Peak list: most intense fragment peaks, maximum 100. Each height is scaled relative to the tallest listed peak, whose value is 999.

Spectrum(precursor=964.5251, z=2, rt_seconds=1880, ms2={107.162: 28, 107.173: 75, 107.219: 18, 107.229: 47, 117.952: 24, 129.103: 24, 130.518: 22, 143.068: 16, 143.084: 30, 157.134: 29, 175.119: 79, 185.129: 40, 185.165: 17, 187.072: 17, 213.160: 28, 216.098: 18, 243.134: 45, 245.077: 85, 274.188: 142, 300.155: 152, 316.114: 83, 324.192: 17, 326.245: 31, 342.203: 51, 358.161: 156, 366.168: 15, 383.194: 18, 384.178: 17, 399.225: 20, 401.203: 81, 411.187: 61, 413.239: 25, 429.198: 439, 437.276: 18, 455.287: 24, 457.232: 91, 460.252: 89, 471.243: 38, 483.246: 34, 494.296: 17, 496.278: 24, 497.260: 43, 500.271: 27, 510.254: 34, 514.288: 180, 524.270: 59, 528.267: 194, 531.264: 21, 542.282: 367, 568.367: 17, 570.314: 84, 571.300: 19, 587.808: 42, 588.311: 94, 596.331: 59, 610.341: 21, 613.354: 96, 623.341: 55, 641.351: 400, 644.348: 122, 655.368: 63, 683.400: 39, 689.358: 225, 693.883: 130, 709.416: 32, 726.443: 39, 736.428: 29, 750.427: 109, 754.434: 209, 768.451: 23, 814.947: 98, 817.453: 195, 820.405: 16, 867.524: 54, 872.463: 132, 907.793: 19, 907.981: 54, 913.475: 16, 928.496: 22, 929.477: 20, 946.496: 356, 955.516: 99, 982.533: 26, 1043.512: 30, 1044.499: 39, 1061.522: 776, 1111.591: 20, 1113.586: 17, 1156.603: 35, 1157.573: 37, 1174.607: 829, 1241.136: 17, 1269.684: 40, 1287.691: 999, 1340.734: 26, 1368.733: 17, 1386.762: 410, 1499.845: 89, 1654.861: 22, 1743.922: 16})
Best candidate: LADELVLLDEKTQGEVR
Conf.: 99%
Mods: none
Formula: C83H142N22O30
Precursor mass error: +4.9 ppm
Bonds covered: 15 of 16
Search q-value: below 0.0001
Source protein: ATP-dependent 6-phosphofructokinase (pfkA, B2UL30)
Position in protein: 240-256
Organism: Akkermansia muciniphila
Interpreted peaks: y1 175.119 | y2 274.188 | y4 460.252 | y5 588.311 | y6 689.358 | y7 817.453 | y8 946.496 | y9 1061.522 | y9 2+ 531.264 | y10 1174.607 | y10 2+ 587.808 | y11 1287.691 | y11 2+ 644.348 | y12 1386.762 | y12 2+ 693.883 | y13 1499.845 | y13 2+ 750.427 | y14 2+ 814.947 | y15 1743.922 | y15 2+ 872.463 | y16 2+ 907.981 | b2 185.129 | b3 300.155 | b4 429.198 | b5 542.282 | b6 641.351 | b7 754.434 | b8 867.524 | b10 1111.591 | b12 1340.734 | b15 1654.861 | y8-NH3 929.477 | y9-H2O 1043.512 | y9-NH3 1044.499 | y10-H2O 1156.603 | y10-NH3 1157.573 | y11-H2O 1269.684 | b4-H2O 411.187 | b5-H2O 524.270 | b6-H2O 623.341 | b7-H2O 736.428 | a2 157.134 | a4 401.203 | a5 514.288 | a6 613.354 | a7 726.443 | precursor-H2O 2+ 955.516 | int(LV-CO) 185.165 | int(AD) 187.072 | int(LV) 213.160 | int(EL) 243.134 | int(DE) 245.077 | int(ADE) 316.114 | int(ELV-H2O) 324.192 | int(LVL) 326.245 | int(ELV) 342.203 | int(DEL) 358.161 | int(ELVL) 455.287 | int(DELV) 457.232 | int(LLDE) 471.243

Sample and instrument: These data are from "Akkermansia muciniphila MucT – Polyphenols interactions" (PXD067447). The specimen is from Akkermansia muciniphila ATCC BAA-835. Proteins were cut into peptides with trypsin. Instrument: Orbitrap Exploris 480 (fragmentation by HCD).